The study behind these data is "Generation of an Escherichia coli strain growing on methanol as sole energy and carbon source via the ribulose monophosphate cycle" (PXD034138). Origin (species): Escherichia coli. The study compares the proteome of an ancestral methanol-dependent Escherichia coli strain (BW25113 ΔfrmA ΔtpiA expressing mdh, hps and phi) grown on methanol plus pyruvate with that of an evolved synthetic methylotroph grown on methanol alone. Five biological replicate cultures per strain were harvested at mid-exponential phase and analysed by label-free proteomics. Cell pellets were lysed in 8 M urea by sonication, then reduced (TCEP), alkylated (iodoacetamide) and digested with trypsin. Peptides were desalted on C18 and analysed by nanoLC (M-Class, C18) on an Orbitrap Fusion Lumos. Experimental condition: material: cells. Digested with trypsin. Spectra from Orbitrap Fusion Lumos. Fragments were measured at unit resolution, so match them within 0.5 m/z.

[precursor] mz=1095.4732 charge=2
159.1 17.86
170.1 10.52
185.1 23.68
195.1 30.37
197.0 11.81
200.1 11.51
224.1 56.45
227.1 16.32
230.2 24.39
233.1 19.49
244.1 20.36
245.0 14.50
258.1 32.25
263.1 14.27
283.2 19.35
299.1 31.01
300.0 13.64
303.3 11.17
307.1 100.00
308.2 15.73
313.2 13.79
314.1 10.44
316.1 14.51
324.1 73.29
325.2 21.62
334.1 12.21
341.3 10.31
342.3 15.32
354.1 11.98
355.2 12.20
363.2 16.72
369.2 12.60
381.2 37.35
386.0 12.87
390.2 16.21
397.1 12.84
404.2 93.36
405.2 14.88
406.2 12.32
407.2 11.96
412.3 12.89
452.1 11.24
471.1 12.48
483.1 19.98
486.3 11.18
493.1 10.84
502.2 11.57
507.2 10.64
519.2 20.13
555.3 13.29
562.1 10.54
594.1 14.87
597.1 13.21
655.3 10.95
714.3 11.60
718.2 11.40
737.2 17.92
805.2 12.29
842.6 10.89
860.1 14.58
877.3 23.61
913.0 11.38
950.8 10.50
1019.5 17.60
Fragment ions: y2 +C(+57.02)K 307.1; y3 +P 404.2; y4 +D 519.2; b2 +WH 324.1; b3 +G 381.2; b6 +FEG 714.3; b7 +Y 877.3; b9 +AA 1019.5; b3-H2O 363.2; y3 M+1 405.2
Peptide call: WHGFEGYAADQYFVDPC(+57.02)K [probable]
Molecular formula: C102H132N24O29S
Calculated monoisotopic mass: 2188.9313 Da
Error: +0.3 ppm
Share of listed intensity explained: 33%
Bonds covered: 8 of 17
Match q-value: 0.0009
Protein: Constitutive ornithine decarboxylase (speC, P21169)
Location: 470-487
Organism: Escherichia coli